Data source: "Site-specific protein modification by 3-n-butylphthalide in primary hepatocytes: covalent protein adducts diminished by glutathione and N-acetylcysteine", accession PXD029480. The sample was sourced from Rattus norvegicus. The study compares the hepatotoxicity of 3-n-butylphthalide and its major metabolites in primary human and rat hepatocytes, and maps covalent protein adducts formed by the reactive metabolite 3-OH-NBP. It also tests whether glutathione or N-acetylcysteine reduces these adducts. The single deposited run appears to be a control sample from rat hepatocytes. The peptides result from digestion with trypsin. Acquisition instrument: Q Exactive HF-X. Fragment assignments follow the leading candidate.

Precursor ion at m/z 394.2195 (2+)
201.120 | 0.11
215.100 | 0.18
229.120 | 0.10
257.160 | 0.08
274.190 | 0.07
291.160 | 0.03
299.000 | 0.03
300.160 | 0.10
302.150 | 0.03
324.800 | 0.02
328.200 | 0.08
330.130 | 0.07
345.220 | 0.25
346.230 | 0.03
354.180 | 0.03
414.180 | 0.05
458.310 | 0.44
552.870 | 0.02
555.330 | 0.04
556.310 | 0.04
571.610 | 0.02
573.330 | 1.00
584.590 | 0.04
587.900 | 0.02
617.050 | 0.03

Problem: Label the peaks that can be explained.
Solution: y2 +VR (274.190), y3 +A (345.220), y4 +L (458.310), y5 +D (573.330), b2 +DV (215.100), b3 +D (330.130), y2-NH3 (257.160), y3-NH3 (328.200), y5-H2O (555.330), y5-NH3 (556.310)

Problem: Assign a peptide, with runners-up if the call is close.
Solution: DVDLAVR (95%)

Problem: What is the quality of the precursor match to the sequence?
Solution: m/z (calc) = 394.2191; error = +1.1 ppm.